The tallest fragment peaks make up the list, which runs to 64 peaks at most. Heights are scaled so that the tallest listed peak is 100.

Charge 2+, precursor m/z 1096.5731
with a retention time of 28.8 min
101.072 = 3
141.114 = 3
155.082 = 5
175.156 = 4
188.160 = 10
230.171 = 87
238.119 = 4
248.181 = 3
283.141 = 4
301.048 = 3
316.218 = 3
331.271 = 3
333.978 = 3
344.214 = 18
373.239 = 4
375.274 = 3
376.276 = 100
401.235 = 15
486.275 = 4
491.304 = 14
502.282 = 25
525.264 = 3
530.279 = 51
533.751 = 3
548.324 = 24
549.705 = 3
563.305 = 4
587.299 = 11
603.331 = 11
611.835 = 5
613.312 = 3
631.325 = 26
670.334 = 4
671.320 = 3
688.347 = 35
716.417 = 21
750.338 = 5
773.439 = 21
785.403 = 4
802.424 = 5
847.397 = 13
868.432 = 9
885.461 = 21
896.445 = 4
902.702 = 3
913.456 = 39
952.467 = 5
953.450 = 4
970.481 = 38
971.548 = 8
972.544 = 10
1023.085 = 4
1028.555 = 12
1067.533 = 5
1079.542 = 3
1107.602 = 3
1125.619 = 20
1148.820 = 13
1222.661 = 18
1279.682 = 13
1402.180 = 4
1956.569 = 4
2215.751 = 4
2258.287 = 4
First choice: [TMT6plex]-NGETGPQGPPGPTGPAGDK[TMT6plex] (prob. 0.99)
Mods: a TMT 6/10/11-plex tag on the N-terminus and a TMT 6/10/11-plex tag on K19
Formula: C88[13C]8H152N24[15N]2O32
Calculated monoisotopic mass: 2191.1275 Da
Bond coverage: 16 of 18
Organism: Mus musculus
Measured neutral mass: 2191.132 Da
Ions assigned:
101.072  imm(Q)
155.082  internal-GP
230.171  cleaved tag
283.141  internal-GPQ
316.218  a1
344.214  b1
373.239  a2
376.276  y1
401.235  b2
491.304  y2
502.282  a3
530.279  b3
548.324  y3
563.305  y10++
603.331  y11-NH3++
611.835  y11++
613.312  b4-H2O
631.325  b4
670.334  b5-H2O
671.320  b5-NH3
688.347  b5
716.417  y5
773.439  y6
785.403  b6
885.461  a7
896.445  y17++
913.456  b7
952.467  b8-H2O
953.450  b8-NH3
970.481  b8
971.548  y8
1028.555  y9
1067.533  b9
1107.602  y10-H2O
1125.619  y10
1222.661  y11
1279.682  y12

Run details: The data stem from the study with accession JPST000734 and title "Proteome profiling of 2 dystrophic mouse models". The sample was obtained from Mus musculus. Sample details: strain: C57BL/6 background; material: tibialis anterior muscle; health: mixed: healthy and Duchenne muscular dystrophy models; multiplexed genotypes: wild type, mdx, mdx52 (3 mice each); fraction: IEF fraction 39. Proteolytic enzyme: trypsin. Fragmentation: HCD; instrument: Q Exactive.